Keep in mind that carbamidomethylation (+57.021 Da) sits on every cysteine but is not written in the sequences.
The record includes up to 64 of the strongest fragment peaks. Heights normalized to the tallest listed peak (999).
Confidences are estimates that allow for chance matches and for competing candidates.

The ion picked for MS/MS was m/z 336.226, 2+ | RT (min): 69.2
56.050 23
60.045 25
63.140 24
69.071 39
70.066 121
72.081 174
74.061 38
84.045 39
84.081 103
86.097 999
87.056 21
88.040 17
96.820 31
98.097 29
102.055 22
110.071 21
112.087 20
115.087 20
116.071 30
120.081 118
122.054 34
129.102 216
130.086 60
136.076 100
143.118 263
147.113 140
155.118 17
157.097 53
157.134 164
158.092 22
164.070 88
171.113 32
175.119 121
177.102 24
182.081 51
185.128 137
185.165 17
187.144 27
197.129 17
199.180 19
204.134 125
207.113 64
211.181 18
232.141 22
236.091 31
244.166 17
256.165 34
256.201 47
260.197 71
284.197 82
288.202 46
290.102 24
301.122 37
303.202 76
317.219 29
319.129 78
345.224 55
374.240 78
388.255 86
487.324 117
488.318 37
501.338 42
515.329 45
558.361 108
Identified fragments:
72.081: Imm-V
84.081: Imm-K-NH3
86.097: Imm-L/I
129.102: y1-H2O
130.086: y1-NH3
143.118: internal AV-CO
147.113: y1
157.134: a2
171.113: internal AV
185.128: b2
244.166: y5^2+
256.201: a3
260.197: y2
284.197: b3
317.219: y3
388.255: y4
487.324: y5
558.361: y6
Peptide: LAVAGLK (confidence 0.99)
Chemical formula: C31H58N8O8; Calculated monoisotopic mass: 670.4378 Da; Intensity explained: 58%; Bonds covered: 6 of 6; Neutral mass: 670.437 Da; Termini: one end was not made by the enzyme

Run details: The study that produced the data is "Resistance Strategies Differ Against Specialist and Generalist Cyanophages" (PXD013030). The sample: organism: Synechococcus; treatment: cyanophage infection. Cleaved with trypsin. Fragmentation was carried out by HCD, with Q Exactive as the instrument.